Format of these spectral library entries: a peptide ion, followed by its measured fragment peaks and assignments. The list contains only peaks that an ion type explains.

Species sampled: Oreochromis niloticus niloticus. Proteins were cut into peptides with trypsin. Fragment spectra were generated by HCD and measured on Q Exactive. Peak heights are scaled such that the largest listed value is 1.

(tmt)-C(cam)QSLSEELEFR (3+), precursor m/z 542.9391
101.072 | 0.09 (immonium Q)
102.056 | 0.60 (immonium E)
112.087 | 0.09 (immonium R-NH3)
120.081 | 0.47 (immonium F)
158.093 | 0.30 (y1-NH3)
175.119 | 0.76 (y1)
189.088 | 0.33 (SE-CO internal)
199.072 | 0.18 (SE-H2O internal)
215.140 | 0.12 (EL-CO internal)
217.082 | 0.30 (SE internal)
230.171 | 0.65 (whole tag)
241.082 | 0.12 (EE-H2O internal)
243.135 | 0.16 (EL internal)
259.093 | 0.09 (EE internal)
305.162 | 0.24 (y2-NH3)
322.188 | 0.86 (y2)
346.125 | 0.15 (SEE internal)
362.207 | 0.13 (a1)
390.202 | 0.55 (b1)
451.231 | 0.32 (y3)
490.265 | 0.13 (a2)
518.261 | 0.69 (b2)
564.316 | 0.47 (y4)
577.299 | 0.23 (a3)
587.283 | 0.55 (b3-H2O)
605.294 | 1.00 (b3)
675.347 | 0.13 (y5-H2O)
690.385 | 0.13 (a4)
693.359 | 0.43 (y5)
718.377 | 0.30 (b4)
787.401 | 0.13 (b5-H2O)
805.409 | 0.15 (b5)
822.403 | 0.22 (y6)
909.433 | 0.70 (y7)
934.454 | 0.09 (b6)
Posterior probability: 99%

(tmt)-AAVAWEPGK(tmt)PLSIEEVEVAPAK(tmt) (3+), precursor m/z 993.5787
102.055 | 0.04 (immonium E)
159.091 | 0.08 (immonium W)
230.170 | 1.00 (whole tag)
273.212 | 0.13 (a1)
301.207 | 0.26 (b1)
344.249 | 0.08 (a2)
372.244 | 0.41 (b2)
376.275 | 0.35 (y1)
443.317 | 0.09 (a3)
447.312 | 0.06 (y2)
471.313 | 0.45 (b3)
512.339 | 0.12 (PGK(tmt) internal)
540.301 | 0.05 (PLSIE internal)
542.350 | 0.43 (b4)
544.366 | 1.00 (y3)
615.403 | 0.48 (y4)
684.905 | 0.40 (b9++)
700.434 | 0.06 (a5)
714.472 | 0.18 (y5)
728.429 | 0.20 (b5)
789.971 | 0.06 (b11++)
790.474 | 0.09 (b11++ iso1)
829.479 | 0.05 (a6)
833.491 | 0.13 (b12++)
843.513 | 0.14 (y6)
857.472 | 0.44 (b6)
890.031 | 0.06 (b13++)
942.585 | 0.08 (y7)
954.552 | 0.09 (b14++)
987.571 | 0.05 (prec-H2O+++)
1019.073 | 0.16 (b15++)
1061.629 | 0.33 (y16++)
1068.609 | 0.09 (b16++)
1071.621 | 0.06 (y8)
1126.151 | 0.05 (y17++)
1133.128 | 0.15 (b17++)
1182.666 | 0.07 (b18++)
1200.669 | 0.07 (y9)
1218.178 | 0.09 (b19++)
1254.707 | 0.08 (y19++)
1368.804 | 0.05 (b9)
1610.916 | 0.11 (y13)
Posterior probability: 99%

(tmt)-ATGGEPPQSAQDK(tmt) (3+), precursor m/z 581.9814
101.071 | 0.11 (immonium Q)
102.056 | 0.03 (immonium E)
159.077 | 0.03 (TG internal)
195.114 | 0.03 (PP internal)
226.120 | 0.09 (PQ internal)
230.171 | 0.54 (whole tag)
301.181 | 0.06 (y3-H2O++)
301.209 | 0.10 (b1)
323.174 | 0.19 (PPQ internal)
376.276 | 0.50 (y1)
402.258 | 0.03 (b2)
410.206 | 0.03 (PPQS internal)
459.280 | 0.03 (b3)
488.306 | 0.03 (a4)
491.304 | 0.22 (y2)
516.299 | 0.23 (b4)
541.793 | 0.03 (y8-NH3++)
550.302 | 0.11 (y8++)
602.335 | 0.11 (y3-NH3)
617.349 | 0.29 (a5)
619.363 | 0.26 (y3)
627.334 | 0.04 (b5-H2O)
645.342 | 1.00 (b5)
690.398 | 0.11 (y4)
742.400 | 0.07 (b6)
777.434 | 0.15 (y5)
967.511 | 0.03 (b8)
1002.544 | 0.07 (y7)
Posterior probability: 99%

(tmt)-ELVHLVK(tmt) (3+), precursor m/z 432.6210
102.055 | 0.02 (immonium E)
110.072 | 1.00 (immonium H)
185.165 | 0.02 (LV-CO internal)
213.160 | 0.01 (LV internal)
223.155 | 0.03 (HL-CO internal)
230.170 | 0.09 (whole tag)
251.151 | 0.03 (HL internal)
331.219 | 0.02 (a1)
354.716 | 0.11 (b4++)
359.213 | 0.10 (b1)
363.247 | 0.02 (y4++)
376.276 | 0.21 (y1)
411.259 | 0.01 (b5++)
444.303 | 0.03 (a2)
472.298 | 0.21 (b2)
475.345 | 0.27 (y2)
543.371 | 0.05 (a3)
571.367 | 0.36 (b3)
588.429 | 0.12 (y3)
680.430 | 0.01 (a4)
708.426 | 0.04 (b4)
725.488 | 0.01 (y4)
Posterior probability: 99%